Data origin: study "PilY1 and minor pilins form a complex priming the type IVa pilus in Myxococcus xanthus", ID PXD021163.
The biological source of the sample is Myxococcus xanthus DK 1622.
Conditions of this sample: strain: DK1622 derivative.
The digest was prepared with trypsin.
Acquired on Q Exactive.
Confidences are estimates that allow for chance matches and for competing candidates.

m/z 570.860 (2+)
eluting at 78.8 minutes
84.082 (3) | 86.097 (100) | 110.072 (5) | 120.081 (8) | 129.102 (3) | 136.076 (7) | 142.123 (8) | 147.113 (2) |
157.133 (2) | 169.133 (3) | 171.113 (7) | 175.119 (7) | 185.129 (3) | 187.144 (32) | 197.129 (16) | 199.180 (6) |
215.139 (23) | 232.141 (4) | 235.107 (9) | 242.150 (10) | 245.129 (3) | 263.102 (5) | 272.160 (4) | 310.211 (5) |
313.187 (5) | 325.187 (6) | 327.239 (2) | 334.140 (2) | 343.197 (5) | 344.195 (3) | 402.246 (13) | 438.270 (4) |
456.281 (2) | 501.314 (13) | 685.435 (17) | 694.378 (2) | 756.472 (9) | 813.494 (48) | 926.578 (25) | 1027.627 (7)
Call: ITIGALAVGLGR
Certainty: confident
Also possible: nothing close
Modified residues: none | Formula: C51H93N15O14 | Calculated monoisotopic mass: 1139.7026 Da
Fragment ions: 86.097 is Imm-L/I; 813.494 is y(9)+; 187.144 is a(2)+; 926.578 is y(10)+; 215.139 is b(2)+; 685.435 is y(7)+; 197.129 is b(2)-H2O+; 501.314 is y(5)+; 402.246 is y(4)+; 242.150 is int. IGA; 756.472 is y(8)+; 171.113 is int. IG; 175.119 is y(1)+; 1027.627 is y(11)+; 343.197 is int. TIGA; 313.187 is int. GALA; 310.211 is b(3)-H2O+; 232.141 is y(2)+; 272.160 is int. TIG; 438.270 is b(5)-H2O+; 185.129 is int. AL; 157.133 is int. AL-CO; 456.281 is b(5)+